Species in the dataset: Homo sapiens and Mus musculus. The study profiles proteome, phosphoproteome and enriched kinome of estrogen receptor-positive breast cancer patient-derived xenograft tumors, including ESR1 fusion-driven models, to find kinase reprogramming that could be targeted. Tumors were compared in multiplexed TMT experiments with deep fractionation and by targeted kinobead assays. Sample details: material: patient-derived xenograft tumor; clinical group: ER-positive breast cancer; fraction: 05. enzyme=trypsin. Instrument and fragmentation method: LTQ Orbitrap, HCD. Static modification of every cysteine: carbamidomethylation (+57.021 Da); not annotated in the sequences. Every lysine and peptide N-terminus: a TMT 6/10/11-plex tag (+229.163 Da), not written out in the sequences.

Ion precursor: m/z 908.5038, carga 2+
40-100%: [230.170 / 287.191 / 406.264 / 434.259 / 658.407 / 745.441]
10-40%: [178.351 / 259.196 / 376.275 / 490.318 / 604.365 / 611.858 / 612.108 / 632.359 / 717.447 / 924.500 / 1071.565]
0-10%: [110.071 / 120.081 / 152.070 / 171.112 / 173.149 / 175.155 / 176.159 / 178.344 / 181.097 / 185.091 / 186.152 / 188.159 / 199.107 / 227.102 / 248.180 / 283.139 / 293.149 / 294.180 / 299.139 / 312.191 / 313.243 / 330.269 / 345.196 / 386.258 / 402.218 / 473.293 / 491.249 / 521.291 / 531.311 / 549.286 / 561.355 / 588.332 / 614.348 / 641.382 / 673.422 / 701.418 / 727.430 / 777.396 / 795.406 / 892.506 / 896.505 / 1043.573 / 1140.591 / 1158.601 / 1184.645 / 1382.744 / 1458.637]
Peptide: unassigned